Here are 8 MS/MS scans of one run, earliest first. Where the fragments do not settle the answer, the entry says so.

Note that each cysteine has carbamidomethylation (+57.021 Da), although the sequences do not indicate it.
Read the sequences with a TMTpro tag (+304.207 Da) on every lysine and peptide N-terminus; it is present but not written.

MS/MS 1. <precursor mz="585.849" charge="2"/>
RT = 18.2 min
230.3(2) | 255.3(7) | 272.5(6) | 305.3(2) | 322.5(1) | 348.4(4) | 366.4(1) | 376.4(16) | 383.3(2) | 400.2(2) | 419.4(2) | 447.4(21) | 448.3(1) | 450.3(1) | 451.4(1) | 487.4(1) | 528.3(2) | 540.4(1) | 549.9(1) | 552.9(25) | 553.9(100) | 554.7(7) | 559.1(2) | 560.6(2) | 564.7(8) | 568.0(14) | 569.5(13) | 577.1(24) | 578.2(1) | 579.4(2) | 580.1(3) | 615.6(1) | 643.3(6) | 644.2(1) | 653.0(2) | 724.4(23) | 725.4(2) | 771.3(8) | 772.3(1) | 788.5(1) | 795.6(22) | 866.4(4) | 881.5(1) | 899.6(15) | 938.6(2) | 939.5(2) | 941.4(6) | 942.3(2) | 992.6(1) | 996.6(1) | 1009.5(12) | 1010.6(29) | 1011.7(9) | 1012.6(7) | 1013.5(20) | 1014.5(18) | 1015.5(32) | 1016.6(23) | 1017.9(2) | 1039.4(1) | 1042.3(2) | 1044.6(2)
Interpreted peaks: 577.1 (precursor-H2O²⁺); 724.4 (y6); 795.6 (y7); 447.4 (b2); 376.4 (b1); 899.6 (b6); 771.3 (b5); 255.3 (y2-NH3); 643.3 (b4); 348.4 (a1); 383.3 (y3-NH3); 528.3 (y4); 725.4 (y6 M+1); 448.3 (b2 M+1); 644.2 (b4 M+1); 772.3 (b5 M+1)
Hits:
1. AAPVQQPR | 99%
Intensity explained: 29%
Protein match: Cyclin-A2 (CCNA2, P20248)
Organism: Homo sapiens
Order not fixed by the main ion series: P3-V4, P7-R8

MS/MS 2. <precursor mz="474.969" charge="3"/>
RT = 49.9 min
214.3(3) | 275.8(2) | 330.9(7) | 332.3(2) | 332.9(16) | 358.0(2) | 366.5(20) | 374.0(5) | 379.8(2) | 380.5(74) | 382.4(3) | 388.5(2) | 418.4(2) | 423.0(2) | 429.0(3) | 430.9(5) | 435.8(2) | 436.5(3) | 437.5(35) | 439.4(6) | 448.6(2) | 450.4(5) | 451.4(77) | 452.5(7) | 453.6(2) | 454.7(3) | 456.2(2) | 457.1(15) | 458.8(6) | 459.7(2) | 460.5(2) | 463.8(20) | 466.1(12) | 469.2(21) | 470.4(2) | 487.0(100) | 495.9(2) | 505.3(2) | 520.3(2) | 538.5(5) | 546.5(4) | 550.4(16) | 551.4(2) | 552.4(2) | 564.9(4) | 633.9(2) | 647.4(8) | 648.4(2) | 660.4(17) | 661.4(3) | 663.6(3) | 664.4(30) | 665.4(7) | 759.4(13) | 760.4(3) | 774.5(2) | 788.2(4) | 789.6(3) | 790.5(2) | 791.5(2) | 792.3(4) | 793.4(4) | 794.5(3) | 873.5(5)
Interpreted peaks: 487.0 (b6²⁺); 451.4 (y1); 380.5 (b4²⁺); 437.5 (b5²⁺); 664.4 (y3); 469.2 (precursor-H2O³⁺); 660.4 (b3); 332.9 (y3²⁺); 550.4 (y2); 759.4 (b4); 647.4 (y3-NH3); 665.4 (y3 M+1); 452.5 (y1 M+1); 439.4 (y5²⁺); 873.5 (b5); 546.5 (b2); 382.4 (y4²⁺); 760.4 (b4 M+1); 661.4 (b3 M+1); 418.4 (b1); 648.4 (y3-NH3 M+1); 551.4 (y2 M+1)
Hits:
1. IQNVNVK | 98%
Intensity explained: 72%
Protein match: Protein ELYS (AHCTF1, Q8WYP5)
Organism: Homo sapiens
Order not fixed by the main ion series: none

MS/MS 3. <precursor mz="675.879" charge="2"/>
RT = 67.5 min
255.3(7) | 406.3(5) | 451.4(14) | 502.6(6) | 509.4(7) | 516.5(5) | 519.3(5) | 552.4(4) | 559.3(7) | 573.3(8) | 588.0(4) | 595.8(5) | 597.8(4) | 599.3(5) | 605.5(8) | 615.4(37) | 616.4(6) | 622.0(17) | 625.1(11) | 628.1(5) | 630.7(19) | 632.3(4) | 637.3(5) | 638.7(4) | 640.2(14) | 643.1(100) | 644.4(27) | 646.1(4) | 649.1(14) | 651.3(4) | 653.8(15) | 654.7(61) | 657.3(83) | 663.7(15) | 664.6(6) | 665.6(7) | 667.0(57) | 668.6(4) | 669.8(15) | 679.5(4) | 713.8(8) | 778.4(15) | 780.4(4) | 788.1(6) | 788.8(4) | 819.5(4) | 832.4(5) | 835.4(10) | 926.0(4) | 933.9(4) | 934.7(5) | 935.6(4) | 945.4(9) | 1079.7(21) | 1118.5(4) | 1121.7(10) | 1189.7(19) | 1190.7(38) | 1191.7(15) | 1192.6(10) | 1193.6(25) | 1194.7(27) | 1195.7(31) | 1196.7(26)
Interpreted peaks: 667.0 (precursor-H2O²⁺); 1079.7 (b7); 778.4 (b4); 835.4 (b5); 945.4 (y8); 573.3 (y5); 832.4 (y7); 406.3 (b1); 516.5 (y4); 519.3 (b2); 651.3 (a3); 679.5 (b3)
Hits:
1. TLCVGPFPR | 90%
Intensity explained: 16%
Protein match: Activated CDC42 kinase 1 (TNK2, Q07912)
Organism: Homo sapiens
Order not fixed by the main ion series: P6-F7, P8-R9

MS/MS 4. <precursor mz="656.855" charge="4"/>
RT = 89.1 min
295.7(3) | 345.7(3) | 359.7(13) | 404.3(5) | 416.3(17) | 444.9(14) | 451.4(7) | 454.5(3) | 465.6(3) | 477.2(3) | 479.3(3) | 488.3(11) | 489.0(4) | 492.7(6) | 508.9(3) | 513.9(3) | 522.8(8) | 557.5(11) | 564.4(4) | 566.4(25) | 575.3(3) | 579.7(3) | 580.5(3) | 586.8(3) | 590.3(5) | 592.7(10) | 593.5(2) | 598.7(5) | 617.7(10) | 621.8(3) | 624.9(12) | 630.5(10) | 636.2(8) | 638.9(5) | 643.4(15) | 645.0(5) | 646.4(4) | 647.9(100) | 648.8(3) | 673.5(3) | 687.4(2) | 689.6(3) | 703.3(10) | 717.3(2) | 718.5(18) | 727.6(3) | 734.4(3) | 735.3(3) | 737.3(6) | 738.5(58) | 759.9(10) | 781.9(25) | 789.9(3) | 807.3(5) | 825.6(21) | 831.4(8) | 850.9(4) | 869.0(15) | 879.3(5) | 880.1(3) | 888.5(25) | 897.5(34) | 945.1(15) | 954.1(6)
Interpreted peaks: 738.5 (y10²⁺); 897.5 (y14²⁺); 888.5 (b5); 781.9 (y11²⁺); 825.6 (y12²⁺); 718.5 (b3); 869.0 (y13²⁺); 945.1 (y15-H2O²⁺); 444.9 (b5²⁺); 359.7 (b3²⁺ or y3²⁺); 488.3 (b6²⁺); 831.4 (b4); 451.4 (y1); 954.1 (y15²⁺); 590.3 (b2); 404.3 (b1); 717.3 (y3)
Hits:
1. VWQLGSSSPNFTLEGHEK | 99%
Intensity explained: 44%
Protein match: Coatomer subunit beta' (COPB2, P35606)
Organism: Homo sapiens
Order not fixed by the main ion series: P9-G15, H16-E17

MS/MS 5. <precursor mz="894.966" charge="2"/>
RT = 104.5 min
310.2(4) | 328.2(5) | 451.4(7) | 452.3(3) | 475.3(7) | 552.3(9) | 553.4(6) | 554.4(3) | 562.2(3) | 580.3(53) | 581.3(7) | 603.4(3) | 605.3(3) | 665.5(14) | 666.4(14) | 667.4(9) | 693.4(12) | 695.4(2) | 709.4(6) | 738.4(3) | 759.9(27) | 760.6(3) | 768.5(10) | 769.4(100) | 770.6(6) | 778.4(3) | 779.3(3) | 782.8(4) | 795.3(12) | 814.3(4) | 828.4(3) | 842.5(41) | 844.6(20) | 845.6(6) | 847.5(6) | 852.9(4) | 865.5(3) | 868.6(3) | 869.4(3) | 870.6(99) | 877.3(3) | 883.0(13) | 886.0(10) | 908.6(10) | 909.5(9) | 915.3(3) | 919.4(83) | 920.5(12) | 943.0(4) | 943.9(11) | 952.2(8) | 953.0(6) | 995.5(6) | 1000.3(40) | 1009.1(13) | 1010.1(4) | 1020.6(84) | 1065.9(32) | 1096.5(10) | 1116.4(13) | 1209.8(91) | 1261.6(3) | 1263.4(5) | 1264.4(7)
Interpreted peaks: 769.4 (b4); 870.6 (b5); 1209.8 (b8); 1020.6 (y9); 919.4 (y8); 580.3 (y5); 842.5 (a5); 920.5 (y8 M+1); 693.4 (y6); 1096.5 (b7); 886.0 (precursor-H2O²⁺); 552.3 (b2-NH3); 581.3 (y5 M+1); 770.6 (b4 M+1); 562.2 (y5-H2O)
Hits:
1. YTTVTPELPTEFS | 90%
Intensity explained: 62%
Protein match: Transmembrane protein 135 (TMEM135, Q86UB9)
Organism: Homo sapiens
Order not fixed by the main ion series: Y1-V4, P6-E7, P9-S13

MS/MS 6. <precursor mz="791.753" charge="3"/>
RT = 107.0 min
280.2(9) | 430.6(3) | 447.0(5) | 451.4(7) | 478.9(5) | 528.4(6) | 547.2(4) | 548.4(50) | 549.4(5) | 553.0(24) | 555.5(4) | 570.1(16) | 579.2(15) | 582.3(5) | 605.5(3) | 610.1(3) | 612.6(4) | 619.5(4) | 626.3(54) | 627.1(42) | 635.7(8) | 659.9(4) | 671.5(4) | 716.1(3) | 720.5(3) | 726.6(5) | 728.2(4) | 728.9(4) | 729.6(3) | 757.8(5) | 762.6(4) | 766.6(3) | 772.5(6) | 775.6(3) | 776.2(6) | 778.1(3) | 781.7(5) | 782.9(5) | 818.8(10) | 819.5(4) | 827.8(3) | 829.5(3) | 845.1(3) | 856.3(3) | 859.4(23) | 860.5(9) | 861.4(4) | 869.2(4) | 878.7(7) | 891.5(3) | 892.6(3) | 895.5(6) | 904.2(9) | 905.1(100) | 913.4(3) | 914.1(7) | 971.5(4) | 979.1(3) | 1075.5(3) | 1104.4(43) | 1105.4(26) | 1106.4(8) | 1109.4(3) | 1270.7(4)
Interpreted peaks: 626.3 (b9-H2O²⁺); 1104.4 (y10); 1105.4 (y10 M+1); 553.0 (y10²⁺); 859.4 (b5); 579.2 (b8²⁺); 818.8 (b13²⁺); 860.5 (b5 M+1); 659.9 (y12²⁺)
Hits:
1. TLPGWPVTLPDPGM[Oxidation]SLTDR | 60%
2. something unlisted | 40%

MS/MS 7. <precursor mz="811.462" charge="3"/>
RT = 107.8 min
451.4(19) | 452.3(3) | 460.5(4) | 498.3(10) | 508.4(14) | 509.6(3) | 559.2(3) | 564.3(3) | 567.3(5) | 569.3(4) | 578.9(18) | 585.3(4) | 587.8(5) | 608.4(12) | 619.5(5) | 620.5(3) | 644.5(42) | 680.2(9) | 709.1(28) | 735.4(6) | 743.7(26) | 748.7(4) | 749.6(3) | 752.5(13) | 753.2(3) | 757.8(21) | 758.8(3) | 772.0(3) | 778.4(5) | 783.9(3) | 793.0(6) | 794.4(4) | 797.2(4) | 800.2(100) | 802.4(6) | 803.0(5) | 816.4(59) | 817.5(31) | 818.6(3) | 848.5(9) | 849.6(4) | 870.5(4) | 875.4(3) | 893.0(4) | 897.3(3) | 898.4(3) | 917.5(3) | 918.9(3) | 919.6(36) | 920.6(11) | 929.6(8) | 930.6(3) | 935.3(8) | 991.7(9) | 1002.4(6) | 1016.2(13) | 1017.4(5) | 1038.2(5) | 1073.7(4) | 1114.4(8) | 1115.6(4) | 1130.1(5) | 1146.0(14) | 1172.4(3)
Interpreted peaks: 800.2 (b13-H2O²⁺); 816.4 (y7); 644.5 (b10²⁺); 919.6 (b6); 817.5 (y7 M+1); 709.1 (y13²⁺ or b11²⁺); 743.7 (b12-H2O²⁺); 757.8 (y14²⁺); 752.5 (b12²⁺); 920.6 (b6 M+1); 848.5 (b5); 929.6 (y8); 735.4 (b4); 793.0 (y15²⁺); 930.6 (y8 M+1)
Hits:
1. SITEIAPTGIESLPVNFALR | 90%
Intensity explained: 59%
Order not fixed by the main ion series: S1-E4, P7-I10, E11-S12, P14-R20

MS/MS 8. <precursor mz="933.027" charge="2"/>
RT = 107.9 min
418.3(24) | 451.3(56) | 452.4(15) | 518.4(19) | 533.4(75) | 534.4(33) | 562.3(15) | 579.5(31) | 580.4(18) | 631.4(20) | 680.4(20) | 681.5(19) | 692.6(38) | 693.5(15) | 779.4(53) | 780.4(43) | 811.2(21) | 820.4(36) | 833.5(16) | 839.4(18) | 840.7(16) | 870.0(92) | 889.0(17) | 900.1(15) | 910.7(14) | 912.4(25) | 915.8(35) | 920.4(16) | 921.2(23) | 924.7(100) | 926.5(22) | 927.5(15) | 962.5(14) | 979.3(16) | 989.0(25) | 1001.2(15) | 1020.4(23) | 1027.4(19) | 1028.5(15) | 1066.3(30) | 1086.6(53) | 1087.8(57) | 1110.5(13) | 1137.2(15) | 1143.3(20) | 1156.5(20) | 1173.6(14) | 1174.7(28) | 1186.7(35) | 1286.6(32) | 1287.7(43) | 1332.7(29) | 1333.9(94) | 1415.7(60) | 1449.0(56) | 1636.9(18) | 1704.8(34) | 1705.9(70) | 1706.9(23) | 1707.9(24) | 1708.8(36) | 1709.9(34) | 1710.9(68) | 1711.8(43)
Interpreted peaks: 533.4 (b2); 451.3 (y1); 779.4 (b4); 1086.6 (y6); 692.6 (y3); 534.4 (b2 M+1); 1286.6 (b8); 579.5 (y2); 1332.7 (y8); 418.3 (b1); 926.5 (y5); 680.4 (b3); 839.4 (y4); 562.3 (y2-NH3); 927.5 (y5 M+1); 693.5 (y3 M+1); 452.4 (y1 M+1); 1173.6 (b7)
Hits:
1. LDFVCSFLQK | 99%
Intensity explained: 27%
Protein match: Nuclear mitotic apparatus protein 1 (NUMA1, Q14980)
Organism: Homo sapiens
Order not fixed by the main ion series: none

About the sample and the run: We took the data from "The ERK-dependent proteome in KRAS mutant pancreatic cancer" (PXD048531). The analysed material came from Homo sapiens. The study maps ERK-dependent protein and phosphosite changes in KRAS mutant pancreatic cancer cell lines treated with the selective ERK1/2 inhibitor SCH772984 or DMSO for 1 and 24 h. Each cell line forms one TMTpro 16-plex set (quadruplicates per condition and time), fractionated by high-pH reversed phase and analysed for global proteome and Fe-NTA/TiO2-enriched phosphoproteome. Experimental condition: material: cultured cells; health: pancreatic ductal adenocarcinoma (KRAS mutant); extract: total peptides (global proteome); multiplexed conditions: SCH772984 1 uM vs vehicle (DMSO), 1 h and 24 h; fraction: 15. Cleaved with trypsin. Peptides were fragmented with CID and the spectra were recorded on Orbitrap Fusion Lumos. Expect fragment mass errors of up to 0.5 m/z.